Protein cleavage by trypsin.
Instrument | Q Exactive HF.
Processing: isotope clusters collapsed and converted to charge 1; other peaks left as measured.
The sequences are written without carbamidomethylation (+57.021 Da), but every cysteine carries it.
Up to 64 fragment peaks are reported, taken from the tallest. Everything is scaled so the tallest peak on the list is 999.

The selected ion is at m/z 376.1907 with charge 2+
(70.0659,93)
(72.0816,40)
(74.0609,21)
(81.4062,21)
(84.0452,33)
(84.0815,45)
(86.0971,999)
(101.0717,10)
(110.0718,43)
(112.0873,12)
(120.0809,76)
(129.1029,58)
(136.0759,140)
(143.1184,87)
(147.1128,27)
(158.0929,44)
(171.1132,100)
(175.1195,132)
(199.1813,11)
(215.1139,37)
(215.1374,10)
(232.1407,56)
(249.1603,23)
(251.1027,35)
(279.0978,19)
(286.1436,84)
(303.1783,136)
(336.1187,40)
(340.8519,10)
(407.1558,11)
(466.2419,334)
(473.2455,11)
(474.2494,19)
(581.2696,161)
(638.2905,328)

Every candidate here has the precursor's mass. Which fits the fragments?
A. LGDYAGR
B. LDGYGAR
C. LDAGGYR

A

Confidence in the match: 99%
Peak assignments:
- 86.0971: immonium L/I
- 112.0873: immonium R-NH3
- 136.0759: immonium Y
- 143.1184: a2
- 158.0929: y1-NH3
- 171.1132: b2
- 175.1195: y1
- 215.1139: y2-NH3
- 232.1407: y2
- 251.1027: int DY-CO
- 279.0978: int DY
- 286.1436: b3
- 303.1783: y3
- 336.1187: int GDY
- 407.1558: int GDYA
- 466.2419: y4
- 581.2696: y5
- 638.2905: y6